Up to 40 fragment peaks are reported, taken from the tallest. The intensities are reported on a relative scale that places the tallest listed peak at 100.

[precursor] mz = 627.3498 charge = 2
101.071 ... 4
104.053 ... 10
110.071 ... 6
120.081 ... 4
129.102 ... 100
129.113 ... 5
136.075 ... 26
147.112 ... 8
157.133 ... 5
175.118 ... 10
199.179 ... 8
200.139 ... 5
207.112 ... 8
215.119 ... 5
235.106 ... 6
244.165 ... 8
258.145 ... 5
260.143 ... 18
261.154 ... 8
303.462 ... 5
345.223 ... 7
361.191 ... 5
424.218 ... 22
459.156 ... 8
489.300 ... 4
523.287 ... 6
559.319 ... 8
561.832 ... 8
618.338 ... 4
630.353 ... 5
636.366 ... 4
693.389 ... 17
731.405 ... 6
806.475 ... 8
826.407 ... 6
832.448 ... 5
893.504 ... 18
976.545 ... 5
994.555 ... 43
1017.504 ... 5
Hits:
1. MKTSLGLVYGGK: 0.99
PTMs: none | Elemental formula: C56H96N14O16S | Theoretical neutral mass: 1252.6849 Da | Mass error: +0.1 ppm | Share of listed intensity explained: 72% | Cleavages seen: 10 of 11 | Protein: D-alanine--D-alanine ligase (ddl, A0ABM5M4P5) | Residues: 1-12 | Taxon: Bacillus atrophaeus
Peak labels:
immonium M: 104.053
y1-H2O: 129.102
immonium Y: 136.075
y1: 147.112
int(SLG): 258.145
b2: 260.143
y3: 261.154
b3: 361.191
y4: 424.218
y5: 523.287
y11++: 561.832
b6: 618.338
y6: 636.366
y7: 693.389
b7: 731.405
y8: 806.475
y9: 893.504
y10-H2O: 976.545
y10: 994.555

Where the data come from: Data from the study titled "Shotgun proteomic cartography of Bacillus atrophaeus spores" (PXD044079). Organism of origin: Bacillus atrophaeus ATCC 9372. The sample: strain: ATCC 9372; material: spores; extract: SDS-PAGE single band, trypsin digest. Enzymatic digestion was performed using trypsin. The instrument used was Q Exactive HF.